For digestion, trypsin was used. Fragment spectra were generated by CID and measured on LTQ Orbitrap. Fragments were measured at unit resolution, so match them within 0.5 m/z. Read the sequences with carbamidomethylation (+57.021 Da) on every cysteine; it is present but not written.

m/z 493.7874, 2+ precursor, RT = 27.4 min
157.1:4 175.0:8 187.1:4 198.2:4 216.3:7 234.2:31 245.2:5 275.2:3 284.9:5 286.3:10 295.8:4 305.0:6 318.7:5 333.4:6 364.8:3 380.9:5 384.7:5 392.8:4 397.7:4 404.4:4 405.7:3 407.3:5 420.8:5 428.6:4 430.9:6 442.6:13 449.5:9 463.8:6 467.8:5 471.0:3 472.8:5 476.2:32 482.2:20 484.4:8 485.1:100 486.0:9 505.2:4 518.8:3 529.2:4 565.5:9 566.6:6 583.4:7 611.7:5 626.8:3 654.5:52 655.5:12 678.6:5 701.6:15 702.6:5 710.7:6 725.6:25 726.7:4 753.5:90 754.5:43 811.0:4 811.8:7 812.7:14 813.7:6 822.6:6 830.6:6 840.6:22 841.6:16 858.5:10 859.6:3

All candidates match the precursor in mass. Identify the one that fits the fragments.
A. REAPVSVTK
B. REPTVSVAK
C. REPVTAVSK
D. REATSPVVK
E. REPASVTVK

REPVTAVSK (C).

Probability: 99%
Annotation: {"485.1": "parent-H2O²⁺", "753.5": "b7", "654.5": "b6", "754.5": "b7 13C", "234.2": "y2", "725.6": "a7", "840.6": "b8", "701.6": "y7", "655.5": "b6 13C", "286.3": "b2", "565.5": "b5-H2O", "583.4": "b5", "216.3": "y2-H2O", "822.6": "b8-H2O", "830.6": "y8", "333.4": "y3", "702.6": "y7 13C"}